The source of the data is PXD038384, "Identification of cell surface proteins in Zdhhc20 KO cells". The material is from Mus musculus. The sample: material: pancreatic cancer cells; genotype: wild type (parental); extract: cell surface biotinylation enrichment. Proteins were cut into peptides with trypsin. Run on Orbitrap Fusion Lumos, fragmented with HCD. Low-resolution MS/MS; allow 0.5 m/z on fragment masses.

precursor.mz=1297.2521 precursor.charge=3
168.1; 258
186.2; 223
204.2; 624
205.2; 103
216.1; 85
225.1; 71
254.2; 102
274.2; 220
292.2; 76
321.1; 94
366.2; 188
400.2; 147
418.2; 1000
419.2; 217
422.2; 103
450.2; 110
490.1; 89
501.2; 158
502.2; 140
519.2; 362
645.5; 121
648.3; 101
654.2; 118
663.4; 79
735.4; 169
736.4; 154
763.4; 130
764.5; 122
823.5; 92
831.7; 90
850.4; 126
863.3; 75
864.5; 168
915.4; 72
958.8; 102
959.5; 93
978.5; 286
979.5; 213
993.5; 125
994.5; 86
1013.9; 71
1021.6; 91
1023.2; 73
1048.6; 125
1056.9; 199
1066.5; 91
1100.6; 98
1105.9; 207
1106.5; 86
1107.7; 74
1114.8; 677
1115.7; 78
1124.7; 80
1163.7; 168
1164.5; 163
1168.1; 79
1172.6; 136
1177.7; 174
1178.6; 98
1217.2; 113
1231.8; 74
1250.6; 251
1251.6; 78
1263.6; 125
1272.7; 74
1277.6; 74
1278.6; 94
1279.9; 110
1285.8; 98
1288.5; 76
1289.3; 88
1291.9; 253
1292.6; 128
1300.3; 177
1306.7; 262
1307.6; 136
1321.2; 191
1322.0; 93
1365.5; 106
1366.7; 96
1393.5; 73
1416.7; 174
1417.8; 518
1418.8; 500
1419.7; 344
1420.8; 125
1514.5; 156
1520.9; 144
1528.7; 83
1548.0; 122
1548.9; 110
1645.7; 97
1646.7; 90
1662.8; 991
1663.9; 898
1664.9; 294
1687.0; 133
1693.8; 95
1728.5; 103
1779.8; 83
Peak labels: 321.1 y3, 400.2 y4-H2O, 418.2 y4, 419.2 y4 M+1, 519.2 y5, 648.3 y6, 735.4 y7, 763.4 b7, 850.4 b8, 864.5 y8, 958.8 y17++, 978.5 b9, 979.5 b9 M+1, 993.5 y9, 994.5 y9 M+1, 1021.6 a10, 1056.9 b19++ or y19-H2O++, 1066.5 y19++, 1106.5 y10, 1114.8 y20++, 1163.7 y11, 1177.7 b11, 1178.6 b11 M+1, 1250.6 y12, 1251.6 y12 M+1, 1278.6 a12, 1288.5 b12-H2O, 1292.6 y23++, 1306.7 b12, 1307.6 b12 M+1, 1365.5 y13, 1366.7 y13 M+1, 1520.9 y27++, 1528.7 y14, 1662.8 b15, 1663.9 b15 M+1, 1693.8 y31++
Ranked matches: {"RVTFSATSQAQELQDPSQHSYYDSGLEESETPSSK": "fairly high, 90%"}
Mods: none | Molecular formula: C164H249N45O65 | Theoretical neutral mass: 3888.7562 Da | Mass error: -5.6 ppm | Cleavages seen: 21 of 34 | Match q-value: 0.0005 | From protein: Protocadherin 1 (Pcdh1, F7BJK1) | Residues: 877-911 | Species: Mus musculus | Neutral mass: 3888.734 Da | Stretches of unproven order: R1-F4, S5-T7, A10-Q11, L13-D15, S17-Q18, H19-Y21, S33-K35